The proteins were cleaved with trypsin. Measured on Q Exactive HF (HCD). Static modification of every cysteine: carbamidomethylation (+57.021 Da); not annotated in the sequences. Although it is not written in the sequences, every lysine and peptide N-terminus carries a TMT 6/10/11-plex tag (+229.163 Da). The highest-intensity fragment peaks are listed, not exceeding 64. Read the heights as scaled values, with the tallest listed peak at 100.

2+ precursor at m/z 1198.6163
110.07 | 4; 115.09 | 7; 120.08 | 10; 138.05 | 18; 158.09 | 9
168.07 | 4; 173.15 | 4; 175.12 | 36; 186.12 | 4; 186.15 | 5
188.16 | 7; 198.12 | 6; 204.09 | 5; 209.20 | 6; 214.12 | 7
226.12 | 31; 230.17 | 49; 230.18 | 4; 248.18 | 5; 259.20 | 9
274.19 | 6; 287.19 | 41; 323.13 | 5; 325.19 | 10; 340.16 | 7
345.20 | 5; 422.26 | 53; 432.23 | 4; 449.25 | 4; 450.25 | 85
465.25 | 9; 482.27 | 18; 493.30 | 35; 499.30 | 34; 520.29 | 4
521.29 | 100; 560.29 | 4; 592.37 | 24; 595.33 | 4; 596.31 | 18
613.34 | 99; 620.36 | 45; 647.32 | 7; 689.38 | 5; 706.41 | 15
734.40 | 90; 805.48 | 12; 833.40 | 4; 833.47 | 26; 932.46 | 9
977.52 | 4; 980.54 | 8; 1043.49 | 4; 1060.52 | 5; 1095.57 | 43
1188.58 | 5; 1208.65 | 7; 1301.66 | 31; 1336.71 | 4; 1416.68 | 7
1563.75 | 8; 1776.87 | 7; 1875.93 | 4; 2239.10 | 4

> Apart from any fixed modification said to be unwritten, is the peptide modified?
No, nothing to report.

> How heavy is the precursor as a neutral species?
By the relation M = (m/z − 1.00728) × 2, M is 2395.218 Da.

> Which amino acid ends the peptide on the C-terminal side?
R, that is, arginine.

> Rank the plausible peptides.
GYAVNVFDIQQGFDNPQVR, probability 0.99

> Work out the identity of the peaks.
{"imm F": 120.08, "y1-NH3+": 158.09, "y1+": 175.12, "internal VN-CO": 186.12, "internal PQ-CO": 198.12, "internal VN": 214.12, "internal PQ": 226.12, "intact tag": 230.17, "a1+": 259.20, "y2+": 274.19, "b1+": 287.19, "internal PQV": 325.19, "internal NPQ": 340.16, "a2+": 422.26, "b2+": 450.25, "y4-NH3+": 482.27, "a3+": 493.30, "y4+": 499.30, "b3+": 521.29, "a4+": 592.37, "y5-NH3+": 596.31, "y5+": 613.34, "b4+": 620.36, "a5+": 706.41, "b5+": 734.40, "a6+": 805.48, "b6+": 833.47, "y8+": 932.46, "b7+": 980.54, "y9-NH3+": 1043.49, "y9+": 1060.52, "b8+": 1095.57, "y10+": 1188.58, "b9+": 1208.65, "y11+": 1301.66, "b10+": 1336.71, "y12+": 1416.68, "y13+": 1563.75, "y15+": 1776.87, "y16+": 1875.93}

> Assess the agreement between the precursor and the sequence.
The calculated m/z is 1198.6135, so the error is +2.4 ppm.

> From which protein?
Sterol-4-alpha-carboxylate 3-dehydrogenase, decarboxylating (NSDHL, Q15738), residues 61 to 79.